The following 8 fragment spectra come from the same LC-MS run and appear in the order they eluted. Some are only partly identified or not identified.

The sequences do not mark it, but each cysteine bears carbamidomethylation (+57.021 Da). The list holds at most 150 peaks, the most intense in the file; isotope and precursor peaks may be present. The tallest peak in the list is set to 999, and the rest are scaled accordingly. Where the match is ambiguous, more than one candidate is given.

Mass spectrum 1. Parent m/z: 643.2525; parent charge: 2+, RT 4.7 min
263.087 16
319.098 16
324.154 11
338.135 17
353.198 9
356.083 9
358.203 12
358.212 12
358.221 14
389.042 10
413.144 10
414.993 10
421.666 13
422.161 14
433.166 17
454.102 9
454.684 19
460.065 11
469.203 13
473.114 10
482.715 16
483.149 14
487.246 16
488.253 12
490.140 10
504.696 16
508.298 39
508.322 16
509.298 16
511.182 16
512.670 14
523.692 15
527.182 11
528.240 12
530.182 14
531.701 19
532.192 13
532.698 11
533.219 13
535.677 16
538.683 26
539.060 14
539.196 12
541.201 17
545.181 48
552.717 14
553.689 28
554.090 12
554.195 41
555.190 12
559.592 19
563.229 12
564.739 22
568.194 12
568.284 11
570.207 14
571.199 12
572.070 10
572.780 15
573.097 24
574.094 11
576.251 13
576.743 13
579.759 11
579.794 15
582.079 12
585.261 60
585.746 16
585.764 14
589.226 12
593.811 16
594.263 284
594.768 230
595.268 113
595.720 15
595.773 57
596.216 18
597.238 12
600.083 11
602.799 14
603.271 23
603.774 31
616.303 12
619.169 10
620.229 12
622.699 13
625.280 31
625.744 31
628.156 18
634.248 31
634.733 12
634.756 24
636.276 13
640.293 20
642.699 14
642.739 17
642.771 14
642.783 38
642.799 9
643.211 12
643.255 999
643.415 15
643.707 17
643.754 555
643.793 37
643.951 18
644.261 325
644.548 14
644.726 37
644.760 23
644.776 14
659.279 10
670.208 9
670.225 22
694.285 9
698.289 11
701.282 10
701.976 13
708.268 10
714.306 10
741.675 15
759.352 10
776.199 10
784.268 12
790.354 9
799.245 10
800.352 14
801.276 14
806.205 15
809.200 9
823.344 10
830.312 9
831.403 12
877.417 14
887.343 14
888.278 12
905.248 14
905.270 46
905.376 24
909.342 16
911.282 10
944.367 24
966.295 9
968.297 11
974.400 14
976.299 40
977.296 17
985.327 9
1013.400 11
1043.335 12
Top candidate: RGSSS(ph)DEEGGPK - about even; alternatively RGS(ph)SSDEEGGPK - less likely; alternatively RGSS(ph)SDEEGGPK - less likely
Same sequence; the site is what is uncertain.
Protein match: A-kinase anchor protein 12 (AKAP12, Q02952)
Position in protein: 694-705
Protein's organism: Homo sapiens
Neutral mass: 1284.490 Da
Peak identities (first sequence):
594.26: precursor-H3PO4++
594.77: precursor-H3PO4++ M+1
595.27: precursor-H3PO4++ M+2
595.77: precursor-H3PO4++ M+3
634.25: precursor-H2O++
944.37: b10-H3PO4
670.23: b6
487.25: y5
887.34: b9-H3PO4
570.21: b11++
974.40: y10-H3PO4
512.67: b10-H2O++
800.35: y8-H3PO4
555.19: b5
634.73: precursor-NH3++
358.21: y4
616.30: y6
968.30: b9-NH3
701.28: b7-H3PO4
714.31: y7-NH3
911.28: b8-NH3
985.33: b9

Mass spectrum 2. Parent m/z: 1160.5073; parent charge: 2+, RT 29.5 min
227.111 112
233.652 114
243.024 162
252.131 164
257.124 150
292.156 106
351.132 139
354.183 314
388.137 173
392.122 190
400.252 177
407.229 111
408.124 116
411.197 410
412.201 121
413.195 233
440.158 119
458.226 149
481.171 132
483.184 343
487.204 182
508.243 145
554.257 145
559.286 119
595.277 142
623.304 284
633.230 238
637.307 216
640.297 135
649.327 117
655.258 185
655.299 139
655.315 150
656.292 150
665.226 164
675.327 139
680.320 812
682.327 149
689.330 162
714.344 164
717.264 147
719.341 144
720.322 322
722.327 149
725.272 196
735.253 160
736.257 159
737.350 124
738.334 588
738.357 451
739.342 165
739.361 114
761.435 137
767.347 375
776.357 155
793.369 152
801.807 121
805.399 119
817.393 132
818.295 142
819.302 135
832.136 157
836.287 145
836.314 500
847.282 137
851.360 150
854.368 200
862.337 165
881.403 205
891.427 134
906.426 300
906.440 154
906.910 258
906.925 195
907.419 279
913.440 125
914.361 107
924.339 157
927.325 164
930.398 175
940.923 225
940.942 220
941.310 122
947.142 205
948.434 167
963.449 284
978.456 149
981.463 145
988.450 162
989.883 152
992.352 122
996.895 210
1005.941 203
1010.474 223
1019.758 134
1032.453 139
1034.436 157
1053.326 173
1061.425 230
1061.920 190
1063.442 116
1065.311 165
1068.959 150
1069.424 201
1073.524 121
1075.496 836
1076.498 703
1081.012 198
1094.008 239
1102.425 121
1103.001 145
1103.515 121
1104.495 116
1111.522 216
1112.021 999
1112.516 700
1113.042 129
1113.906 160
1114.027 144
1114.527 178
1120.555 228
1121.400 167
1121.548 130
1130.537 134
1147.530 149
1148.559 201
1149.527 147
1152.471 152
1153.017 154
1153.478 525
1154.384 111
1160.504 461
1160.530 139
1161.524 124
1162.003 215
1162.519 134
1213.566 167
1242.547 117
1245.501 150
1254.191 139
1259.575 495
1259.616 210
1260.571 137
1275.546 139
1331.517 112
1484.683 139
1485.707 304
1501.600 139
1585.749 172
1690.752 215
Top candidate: GQAAT(ph)PETPQPSPPGGSGSEPYK - almost certain
Theoretical neutral mass: 2319.0056 Da
Backbone bonds with an ion: 13 of 22
Protein match: Hepatocyte nuclear factor 4-alpha (HNF4A, P41235)
Position in protein: 425-447
Protein's organism: Homo sapiens
Neutral mass: 2319.000 Da
Peak identities:
1075.50: y11
680.32: y6
1076.50: y11 M+1
738.33: b8-H3PO4
836.31: b8
1259.58: y13
1160.50: precursor++
411.20: b5-H3PO4
767.35: y7
906.43: y18++
623.30: y5
963.45: b10-H3PO4
907.42: y18++ M+2
1061.43: b10
1111.52: precursor-H3PO4++
881.40: y9
906.93: y18++ M+1
1585.75: y16
739.34: b8-H3PO4 M+1
252.13: int. PPG
735.25: b7
793.37: y16++
257.12: b3
1245.50: b12
978.46: y10
1147.53: b12-H3PO4
717.26: b7-H2O
508.24: b6-H3PO4
818.30: b8-H2O
1032.45: y20++
1484.68: y15
1260.57: y13 M+1
819.30: b8-H2O M+1
1162.52: y12
412.20: b5-H3PO4 M+1
1242.55: y13-NH3
407.23: y3

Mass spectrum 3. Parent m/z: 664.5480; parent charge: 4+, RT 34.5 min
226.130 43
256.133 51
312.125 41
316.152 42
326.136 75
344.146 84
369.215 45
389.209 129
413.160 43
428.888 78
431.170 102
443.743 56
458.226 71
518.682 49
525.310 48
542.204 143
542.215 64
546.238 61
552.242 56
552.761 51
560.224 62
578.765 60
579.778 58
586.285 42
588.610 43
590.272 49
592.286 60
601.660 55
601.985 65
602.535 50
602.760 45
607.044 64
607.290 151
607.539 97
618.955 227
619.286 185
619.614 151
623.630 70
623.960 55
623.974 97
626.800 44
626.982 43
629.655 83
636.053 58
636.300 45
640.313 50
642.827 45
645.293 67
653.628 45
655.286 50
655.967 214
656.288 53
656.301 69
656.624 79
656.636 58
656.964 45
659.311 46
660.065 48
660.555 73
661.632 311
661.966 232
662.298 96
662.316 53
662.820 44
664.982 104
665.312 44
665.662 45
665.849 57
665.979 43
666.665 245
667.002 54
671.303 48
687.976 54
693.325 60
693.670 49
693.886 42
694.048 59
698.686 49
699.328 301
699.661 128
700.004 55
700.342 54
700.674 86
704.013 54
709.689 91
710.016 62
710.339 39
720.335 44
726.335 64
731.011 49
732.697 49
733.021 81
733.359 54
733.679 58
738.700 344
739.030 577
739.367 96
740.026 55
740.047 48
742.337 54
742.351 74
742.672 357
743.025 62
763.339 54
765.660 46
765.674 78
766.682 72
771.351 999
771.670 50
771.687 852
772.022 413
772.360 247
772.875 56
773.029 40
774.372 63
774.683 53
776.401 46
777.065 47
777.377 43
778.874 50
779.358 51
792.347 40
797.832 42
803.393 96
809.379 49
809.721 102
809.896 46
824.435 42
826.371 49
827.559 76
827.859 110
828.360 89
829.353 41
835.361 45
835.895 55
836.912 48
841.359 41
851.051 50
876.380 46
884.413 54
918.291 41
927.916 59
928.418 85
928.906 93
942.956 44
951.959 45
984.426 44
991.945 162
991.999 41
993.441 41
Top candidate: DDISEIQSLAS(ph)DHSGRSHDRPPR - about even; alternatively DDISEIQSLASDHS(ph)GRSHDRPPR - less likely; alternatively DDISEIQSLASDHSGRS(ph)HDRPPR - less likely
Same sequence; the site is what is uncertain.
Protein match: Tight junction protein 1 (TJP1, Q07157)
Position in protein: 287-309
Protein's organism: Homo sapiens
Neutral mass: 2654.163 Da
Peak identities (first sequence):
771.35: y20+++
771.69: y20+++ M+1
772.02: y20+++ M+2
661.63: y17+++
699.33: y18+++
772.36: y20+++ M+3
661.97: y17+++ M+1
618.96: y16+++
619.29: y16+++ M+1
991.95: y17++
542.20: b5-H2O
389.21: y6++
699.66: y18+++ M+1
827.86: y14++
431.17: b4
662.30: y17+++ M+2
828.36: y14++ M+1
928.42: y16++ M+1
344.15: b3
326.14: b3-H2O
742.35: y19+++
560.22: b5
578.77: y20++++
927.92: y16++
552.24: y14+++
884.41: y15++
655.29: b6-H2O
778.87: y14-H3PO4++
642.83: y11-NH3++
942.96: y17-H3PO4++
413.16: b4-H2O
316.15: a3
792.35: y13++

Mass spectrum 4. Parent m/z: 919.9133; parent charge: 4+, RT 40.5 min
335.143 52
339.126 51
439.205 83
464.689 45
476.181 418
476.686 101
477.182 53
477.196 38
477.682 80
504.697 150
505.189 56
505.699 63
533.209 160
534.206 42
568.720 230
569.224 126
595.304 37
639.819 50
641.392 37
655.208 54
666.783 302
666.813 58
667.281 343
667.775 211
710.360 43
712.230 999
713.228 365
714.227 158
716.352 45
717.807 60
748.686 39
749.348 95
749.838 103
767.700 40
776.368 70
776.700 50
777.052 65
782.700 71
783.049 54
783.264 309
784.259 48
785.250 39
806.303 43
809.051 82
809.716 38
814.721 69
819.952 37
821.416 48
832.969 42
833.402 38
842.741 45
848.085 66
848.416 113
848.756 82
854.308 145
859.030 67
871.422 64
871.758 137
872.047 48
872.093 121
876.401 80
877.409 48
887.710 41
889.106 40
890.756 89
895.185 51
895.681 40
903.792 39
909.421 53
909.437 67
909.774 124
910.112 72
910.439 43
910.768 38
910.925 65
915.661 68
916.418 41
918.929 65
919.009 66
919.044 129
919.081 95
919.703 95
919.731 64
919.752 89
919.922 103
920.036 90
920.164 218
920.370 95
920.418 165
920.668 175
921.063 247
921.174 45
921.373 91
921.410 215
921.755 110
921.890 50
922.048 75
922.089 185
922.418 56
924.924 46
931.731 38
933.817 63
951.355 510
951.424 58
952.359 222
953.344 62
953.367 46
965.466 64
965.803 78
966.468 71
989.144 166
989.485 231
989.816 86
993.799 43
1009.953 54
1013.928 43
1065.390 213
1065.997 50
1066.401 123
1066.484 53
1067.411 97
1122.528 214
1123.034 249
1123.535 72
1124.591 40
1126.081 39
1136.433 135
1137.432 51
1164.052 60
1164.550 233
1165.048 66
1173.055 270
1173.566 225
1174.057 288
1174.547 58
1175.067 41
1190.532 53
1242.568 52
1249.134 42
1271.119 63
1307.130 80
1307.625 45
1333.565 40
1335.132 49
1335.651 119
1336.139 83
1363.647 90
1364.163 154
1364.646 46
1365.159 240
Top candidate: KLQLGTSQEGQGQTAS(ph)HGELLTPVAGGPAAGCCCR - less likely; alternatively KLQLGTSQEGQGQT(ph)ASHGELLTPVAGGPAAGCCCR - less likely; alternatively KLQLGTS(ph)QEGQGQTASHGELLTPVAGGPAAGCCCR - less likely
Same sequence; the site is what is uncertain.
Protein match: Calcium/calmodulin-dependent protein kinase type 1 (CAMK1, Q14012)
Position in protein: 318-352
Protein's organism: Homo sapiens
Neutral mass: 3675.624 Da
Peak identities (first sequence):
712.23: y5
951.36: y8
476.18: y8++
713.23: y5 M+1
667.28: y13++ M+1
783.26: y6
666.78: y13++
1173.06: b22++
1123.03: b21++ M+1
1164.55: b22-NH3++
989.49: b30+++ M+1
568.72: y11++
1173.57: b22++ M+1
952.36: y8 M+1
1122.53: b21++
1065.39: y10
989.14: b30+++
533.21: y10++
714.23: y5 M+2
504.70: y9++
854.31: y7
871.76: b25+++ M+1
1136.43: y11
569.22: y11++ M+1
909.77: b27+++ M+1
1066.40: y10 M+1
872.09: b25+++ M+2
919.92: precursor++++
476.69: y8++ M+1
1067.41: y10 M+2
1363.65: b27++
989.82: b30+++ M+2
965.80: b29+++ M+1
1123.54: b21++ M+2
910.11: b27+++ M+2
814.72: b23+++
915.66: precursor-NH3++++
909.44: b27+++
1165.05: b22-NH3++ M+1
965.47: b29+++
871.42: b25+++
1271.12: b24++
1164.05: b22-H2O++
655.21: y4
335.14: y2
1137.43: y11 M+1
1066.00: b20++
1335.13: b26++
953.37: y8 M+2
910.44: b27+++ M+3
748.69: b21+++
641.39: b6

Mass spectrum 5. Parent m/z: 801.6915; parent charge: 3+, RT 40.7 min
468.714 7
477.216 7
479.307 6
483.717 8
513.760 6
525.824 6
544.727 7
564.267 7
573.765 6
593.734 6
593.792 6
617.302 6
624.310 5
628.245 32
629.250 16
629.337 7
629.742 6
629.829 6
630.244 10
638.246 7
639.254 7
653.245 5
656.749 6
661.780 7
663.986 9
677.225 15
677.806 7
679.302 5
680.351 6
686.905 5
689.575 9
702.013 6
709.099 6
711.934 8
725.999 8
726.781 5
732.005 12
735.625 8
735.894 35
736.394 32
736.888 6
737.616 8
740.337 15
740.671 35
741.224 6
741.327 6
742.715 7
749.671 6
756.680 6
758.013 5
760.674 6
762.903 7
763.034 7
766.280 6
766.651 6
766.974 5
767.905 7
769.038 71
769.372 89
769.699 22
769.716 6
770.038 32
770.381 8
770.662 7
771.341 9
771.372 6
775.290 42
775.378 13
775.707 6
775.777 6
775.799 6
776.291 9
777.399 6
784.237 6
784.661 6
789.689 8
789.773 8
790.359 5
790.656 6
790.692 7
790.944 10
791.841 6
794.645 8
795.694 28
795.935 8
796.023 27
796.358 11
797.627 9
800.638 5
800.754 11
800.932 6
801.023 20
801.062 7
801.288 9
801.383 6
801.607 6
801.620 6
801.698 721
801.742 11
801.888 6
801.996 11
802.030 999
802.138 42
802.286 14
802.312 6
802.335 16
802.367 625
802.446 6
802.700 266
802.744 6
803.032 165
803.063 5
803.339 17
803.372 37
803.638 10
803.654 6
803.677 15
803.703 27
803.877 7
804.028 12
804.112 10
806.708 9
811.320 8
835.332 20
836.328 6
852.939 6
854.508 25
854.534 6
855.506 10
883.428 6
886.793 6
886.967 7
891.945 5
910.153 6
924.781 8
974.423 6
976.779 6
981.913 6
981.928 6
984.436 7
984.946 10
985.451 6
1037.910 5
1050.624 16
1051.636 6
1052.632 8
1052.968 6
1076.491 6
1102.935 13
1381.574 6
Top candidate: SPGGHSDGAS(ph)PRS(ph)PVPTTLPGLR - more likely than not; alternatively S(ph)PGGHSDGASPRS(ph)PVPTTLPGLR - less likely
Same sequence; the site is what is uncertain.
Protein match: Tensin-2 (TNS2, Q63HR2)
Position in protein: 991-1013
Protein's organism: Homo sapiens
Neutral mass: 2402.053 Da
Peak identities (first sequence):
801.70: precursor+++
769.37: precursor-H3PO4+++ M+1
769.04: precursor-H3PO4+++
775.29: b15++
735.89: y13++
740.67: y21+++ M+1
628.25: b13-H3PO4++
736.39: y13++ M+1
795.69: precursor-H2O+++
796.02: precursor-H2O+++ M+1
854.51: y8
835.33: b10-H3PO4
1050.62: y10
740.34: y21+++
677.23: b13++
796.36: precursor-H2O+++ M+2
984.95: y18++ M+1
855.51: y8 M+1
1052.63: y10 M+2
638.25: b7
984.44: y18++
593.73: b12++
985.45: y18++ M+2
525.82: y10++
836.33: b10-H3PO4 M+1
883.43: y16++
1051.64: y10 M+1
766.28: b15-H2O++
686.91: y13-H3PO4++
891.95: y17-H3PO4++

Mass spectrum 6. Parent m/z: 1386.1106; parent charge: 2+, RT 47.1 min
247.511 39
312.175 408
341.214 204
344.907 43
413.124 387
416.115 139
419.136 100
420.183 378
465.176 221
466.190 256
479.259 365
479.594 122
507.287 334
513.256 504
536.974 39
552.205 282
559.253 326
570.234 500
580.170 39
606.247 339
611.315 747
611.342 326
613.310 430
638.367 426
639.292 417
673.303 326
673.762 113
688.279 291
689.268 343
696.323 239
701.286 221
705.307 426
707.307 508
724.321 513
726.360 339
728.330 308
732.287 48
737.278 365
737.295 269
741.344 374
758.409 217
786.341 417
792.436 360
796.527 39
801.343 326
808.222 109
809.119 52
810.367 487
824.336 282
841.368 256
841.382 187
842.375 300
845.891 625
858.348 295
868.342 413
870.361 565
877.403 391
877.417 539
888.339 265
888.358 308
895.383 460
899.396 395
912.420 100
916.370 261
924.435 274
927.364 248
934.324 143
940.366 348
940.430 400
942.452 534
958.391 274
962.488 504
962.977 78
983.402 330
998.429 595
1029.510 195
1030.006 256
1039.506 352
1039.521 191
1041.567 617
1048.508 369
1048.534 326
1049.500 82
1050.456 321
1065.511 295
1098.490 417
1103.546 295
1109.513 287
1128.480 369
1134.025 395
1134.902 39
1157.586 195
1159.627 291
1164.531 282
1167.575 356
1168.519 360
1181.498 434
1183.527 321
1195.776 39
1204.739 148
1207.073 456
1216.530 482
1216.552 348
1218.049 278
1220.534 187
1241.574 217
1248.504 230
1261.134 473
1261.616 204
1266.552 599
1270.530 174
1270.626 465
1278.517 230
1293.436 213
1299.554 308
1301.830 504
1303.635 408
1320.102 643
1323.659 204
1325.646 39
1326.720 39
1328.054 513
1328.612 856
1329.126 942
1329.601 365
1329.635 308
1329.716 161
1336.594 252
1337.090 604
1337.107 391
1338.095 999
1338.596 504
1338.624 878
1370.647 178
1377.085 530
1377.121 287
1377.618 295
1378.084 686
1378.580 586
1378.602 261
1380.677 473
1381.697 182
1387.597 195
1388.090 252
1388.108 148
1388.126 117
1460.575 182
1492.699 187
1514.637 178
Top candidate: QIPSAEDLET(ph)DGGGPGQVVDDGLEHR - more likely than not; alternatively QIPS(ph)AEDLETDGGGPGQVVDDGLEHR - less likely
Same sequence; the site is what is uncertain.
Protein match: Histone deacetylase 7 (HDAC7, Q8WUI4)
Position in protein: 402-427
Protein's organism: Homo sapiens
Neutral mass: 2770.207 Da
Peak identities (first sequence):
611.32: y5
845.89: y17-H3PO4++
1337.09: precursor-H3PO4++
724.32: b7-NH3
1181.50: b11-H3PO4
312.18: y2
1303.64: y12-H2O
940.43: y8
741.34: b7
479.26: b5-H2O
1167.58: y10
1039.51: y9
1216.55: y24-H3PO4++
726.36: y6
1377.62: precursor-H2O++ M+1
1377.12: precursor-H2O++
824.34: y7-NH3
841.37: y7
1492.70: y15

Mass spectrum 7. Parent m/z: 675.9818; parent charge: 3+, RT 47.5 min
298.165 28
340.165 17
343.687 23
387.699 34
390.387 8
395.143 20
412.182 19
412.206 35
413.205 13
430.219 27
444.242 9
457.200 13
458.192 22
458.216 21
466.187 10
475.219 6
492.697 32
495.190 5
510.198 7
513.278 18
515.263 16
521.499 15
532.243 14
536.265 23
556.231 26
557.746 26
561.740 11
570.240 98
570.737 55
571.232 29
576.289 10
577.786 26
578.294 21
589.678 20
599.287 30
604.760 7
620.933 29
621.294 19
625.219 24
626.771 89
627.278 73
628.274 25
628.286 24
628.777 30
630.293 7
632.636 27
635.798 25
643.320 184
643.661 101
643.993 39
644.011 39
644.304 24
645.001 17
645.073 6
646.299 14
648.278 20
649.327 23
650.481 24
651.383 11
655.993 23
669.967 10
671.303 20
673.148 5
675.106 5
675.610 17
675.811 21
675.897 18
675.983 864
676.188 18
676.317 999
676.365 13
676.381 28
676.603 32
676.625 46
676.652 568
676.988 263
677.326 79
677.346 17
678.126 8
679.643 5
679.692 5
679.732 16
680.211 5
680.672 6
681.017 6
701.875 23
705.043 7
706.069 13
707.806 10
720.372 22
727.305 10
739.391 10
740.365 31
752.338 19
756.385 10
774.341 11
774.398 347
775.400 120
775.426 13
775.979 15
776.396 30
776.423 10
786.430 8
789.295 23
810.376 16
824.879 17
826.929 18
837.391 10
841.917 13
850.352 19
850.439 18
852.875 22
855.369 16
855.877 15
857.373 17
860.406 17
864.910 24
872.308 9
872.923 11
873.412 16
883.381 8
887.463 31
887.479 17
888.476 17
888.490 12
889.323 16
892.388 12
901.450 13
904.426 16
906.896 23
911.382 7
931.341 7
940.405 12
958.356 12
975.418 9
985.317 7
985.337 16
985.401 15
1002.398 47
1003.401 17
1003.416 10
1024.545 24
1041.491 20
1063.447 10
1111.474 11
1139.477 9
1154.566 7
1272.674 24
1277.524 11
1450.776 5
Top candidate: RWS(ph)DYTLHLPTGSDVAK - about even; alternatively RWSDYT(ph)LHLPTGSDVAK - less likely; alternatively RWSDY(ph)TLHLPTGSDVAK - less likely
Same sequence; the site is what is uncertain.
Protein match: Transmembrane protein 168 (TMEM168, Q9H0V1)
Position in protein: 621-637
Protein's organism: Homo sapiens
Neutral mass: 2024.924 Da
Peak identities (first sequence):
676.32: precursor+++ M+1
675.98: precursor+++
774.40: y8
643.32: precursor-H3PO4+++
775.40: y8 M+1
570.24: b8++
626.77: b9++
627.28: b9++ M+1
570.74: b8++ M+1
1002.40: b7
412.21: b3-H3PO4
387.70: y8++
492.70: b7-H2O++
776.40: y8 M+2
577.79: b9-H3PO4++
625.22: b4
1024.55: y10
1041.49: b8-H3PO4
887.48: y9
888.48: y9 M+1
1003.40: b7 M+1
889.32: b6
515.26: int. YTLH
855.37: b14++
904.43: b7-H3PO4
855.88: b14++ M+1
940.41: b16++
888.49: y9 M+1
1111.47: a8
669.97: precursor-H2O+++
576.29: y6
756.39: y8-H2O
872.31: b6-NH3
444.24: y9++
1139.48: b8
1154.57: b9-H3PO4

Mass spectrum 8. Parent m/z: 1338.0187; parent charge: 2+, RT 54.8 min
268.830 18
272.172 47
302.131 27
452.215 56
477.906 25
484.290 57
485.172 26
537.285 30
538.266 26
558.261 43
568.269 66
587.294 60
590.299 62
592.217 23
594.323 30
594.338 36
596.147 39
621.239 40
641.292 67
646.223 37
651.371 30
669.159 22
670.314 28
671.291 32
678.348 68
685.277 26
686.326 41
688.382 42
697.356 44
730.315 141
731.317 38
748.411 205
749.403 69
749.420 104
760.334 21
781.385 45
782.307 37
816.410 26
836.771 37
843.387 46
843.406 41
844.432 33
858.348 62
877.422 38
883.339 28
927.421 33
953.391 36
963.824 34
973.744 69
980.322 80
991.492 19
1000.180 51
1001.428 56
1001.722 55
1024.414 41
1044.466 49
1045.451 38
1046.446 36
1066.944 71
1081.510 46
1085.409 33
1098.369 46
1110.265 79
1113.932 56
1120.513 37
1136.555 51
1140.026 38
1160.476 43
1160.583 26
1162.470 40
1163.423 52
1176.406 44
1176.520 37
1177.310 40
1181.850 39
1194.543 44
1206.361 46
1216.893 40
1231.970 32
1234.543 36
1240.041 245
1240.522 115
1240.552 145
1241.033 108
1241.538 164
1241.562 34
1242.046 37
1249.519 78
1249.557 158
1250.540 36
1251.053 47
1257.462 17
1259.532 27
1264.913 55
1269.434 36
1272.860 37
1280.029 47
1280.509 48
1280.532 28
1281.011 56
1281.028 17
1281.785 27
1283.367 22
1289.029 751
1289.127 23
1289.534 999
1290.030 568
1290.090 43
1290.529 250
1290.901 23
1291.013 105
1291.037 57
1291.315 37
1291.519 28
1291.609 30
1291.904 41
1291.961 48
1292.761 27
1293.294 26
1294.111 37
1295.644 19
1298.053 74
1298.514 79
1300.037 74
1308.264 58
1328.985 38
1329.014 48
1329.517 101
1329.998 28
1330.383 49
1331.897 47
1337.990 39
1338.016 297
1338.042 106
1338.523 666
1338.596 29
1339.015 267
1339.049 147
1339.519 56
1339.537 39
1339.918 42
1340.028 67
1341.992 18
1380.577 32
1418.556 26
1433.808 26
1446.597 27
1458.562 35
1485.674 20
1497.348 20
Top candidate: (pyro)-QRPSYDIFEDS(ph)DDS(ph)EPGGPPAPR - highly likely
Theoretical neutral mass: 2674.0262 Da
Backbone bonds with an ion: 8 of 22
Protein match: Histone-lysine N-methyltransferase 2B (KMT2B, Q9UMN6)
Position in protein: 1082-1104
Protein's organism: Homo sapiens
Neutral mass: 2674.023 Da
Peak identities:
1289.53: precursor-H3PO4++ M+1
1289.03: precursor-H3PO4++
1290.03: precursor-H3PO4++ M+2
1290.53: precursor-H3PO4++ M+3
748.41: y8
730.32: b6
749.42: y8 M+1
1329.52: precursor-NH3++
1044.47: y10
1329.01: precursor-H2O++
272.17: y2
843.41: b7
731.32: b6 M+1
1176.52: y12-H3PO4
594.34: y6
1234.54: b10
1458.56: y14-H3PO4
651.37: y7
1257.46: y12-NH3

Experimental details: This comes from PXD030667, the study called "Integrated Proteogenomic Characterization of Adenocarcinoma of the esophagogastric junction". The biological source of the sample is Homo sapiens. Tissue ground in liquid nitrogen, Triton X-100 lysis, TCA precipitation, trypsin digestion; IMAC phosphopeptide enrichment for phosphoproteome; nanoElute nanoLC on 25 cm C18 column, timsTOF Pro in PASEF mode. Digestion enzyme: trypsin.